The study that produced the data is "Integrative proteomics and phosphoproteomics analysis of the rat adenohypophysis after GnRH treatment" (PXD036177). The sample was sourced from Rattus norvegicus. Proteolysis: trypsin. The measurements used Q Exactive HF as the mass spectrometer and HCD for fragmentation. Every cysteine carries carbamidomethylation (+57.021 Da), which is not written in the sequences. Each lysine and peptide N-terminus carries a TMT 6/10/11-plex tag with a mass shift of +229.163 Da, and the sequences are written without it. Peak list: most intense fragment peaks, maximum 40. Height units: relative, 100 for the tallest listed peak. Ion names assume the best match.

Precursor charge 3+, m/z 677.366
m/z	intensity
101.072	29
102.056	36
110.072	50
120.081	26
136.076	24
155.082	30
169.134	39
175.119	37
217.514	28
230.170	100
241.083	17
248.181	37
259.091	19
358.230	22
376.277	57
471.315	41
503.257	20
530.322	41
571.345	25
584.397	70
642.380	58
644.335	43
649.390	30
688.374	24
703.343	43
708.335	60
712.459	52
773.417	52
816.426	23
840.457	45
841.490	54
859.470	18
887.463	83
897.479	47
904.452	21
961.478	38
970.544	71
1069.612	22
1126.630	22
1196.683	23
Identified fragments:
* 175.119 = y1 +R
* 708.335 = y6
* 904.452 = y8 +PV
* 961.478 = y9 +G
* 358.230 = b1 +Q
* 471.315 = b2 +L
* 584.397 = b3 +L
* 712.459 = b4 +Q
* 841.490 = b5 +E
* 970.544 = b6 +E
* 1069.612 = b7 +V
* 1126.630 = b8 +G
* 644.335 = y6-CH4SO
* 840.457 = y8-CH4SO
* 897.479 = y9-CH4SO
* 101.072 = imm Q
* 102.056 = imm E
* 230.170 = intact tag
Candidate: QLLQEEVGPVGVETM[Oxidation]R
Chance of being right: 99%
Calculated mass: 2029.0717 Da
Matched intensity: 51%
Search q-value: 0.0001
From protein: D-lactate dehydrogenase (cytochrome) (Ldhd, Q7TPJ4)
Location: 431-446
Protein's organism: Rattus norvegicus
Observed mass: 2029.076 Da
Stretches of unproven order: P9-V10, G11-M15